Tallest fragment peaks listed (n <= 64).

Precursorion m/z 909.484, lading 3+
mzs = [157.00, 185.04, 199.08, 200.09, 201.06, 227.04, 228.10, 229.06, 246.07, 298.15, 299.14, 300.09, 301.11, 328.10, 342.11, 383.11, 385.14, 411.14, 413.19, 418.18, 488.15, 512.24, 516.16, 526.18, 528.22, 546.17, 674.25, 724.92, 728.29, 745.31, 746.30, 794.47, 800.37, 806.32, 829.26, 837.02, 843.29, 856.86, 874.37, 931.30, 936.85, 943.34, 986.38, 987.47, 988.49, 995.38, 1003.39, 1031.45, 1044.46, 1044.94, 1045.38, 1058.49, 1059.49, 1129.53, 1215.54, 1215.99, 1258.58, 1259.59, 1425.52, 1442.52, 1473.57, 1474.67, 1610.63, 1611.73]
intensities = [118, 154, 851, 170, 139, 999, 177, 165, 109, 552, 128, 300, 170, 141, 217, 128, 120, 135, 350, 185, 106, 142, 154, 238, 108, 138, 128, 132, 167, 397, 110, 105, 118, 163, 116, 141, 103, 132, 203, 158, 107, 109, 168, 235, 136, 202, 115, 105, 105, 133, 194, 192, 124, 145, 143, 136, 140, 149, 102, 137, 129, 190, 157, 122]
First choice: LLALDIVSQYHSQEAALEAQQTAVK
Estimated probability: 99%
Lower-ranked matches: none in contention
PTMs: none | Explained intensity: 59% | Backbone bonds with an ion: 19 of 24 | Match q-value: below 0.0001 | Observed mass: 2725.430 Da
Assigned peaks: y2 246.07, y4 418.18, y5 546.17, y6 674.25, y7 745.31, y8 874.37, y9 987.47, y10 1058.49, y11 1129.53, y12 1258.58, y14 1473.57, y15 1610.63, y15(2+) 806.32, y18(2+) 995.38, y19(2+) 1044.94, y22(2+) 1215.54, b2 227.04, b3 298.15, b4 411.14, b5 526.18, b8(2+) 413.19, y3-17 300.09, y5-18 528.22, a2 199.08, y7-17 or y14-18(2+) 728.29, y7 isotope 746.30, y9 isotope 988.49, y10 isotope 1059.49, y15 isotope 1611.73

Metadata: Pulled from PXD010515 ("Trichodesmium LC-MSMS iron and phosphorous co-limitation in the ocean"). organism=Trichodesmium erythraeum IMS101. Sample details: strain: IMS101. The proteins had been digested by trypsin. Which instrument? Orbitrap Fusion. Fragment masses are of low resolution, good to about 0.5 m/z.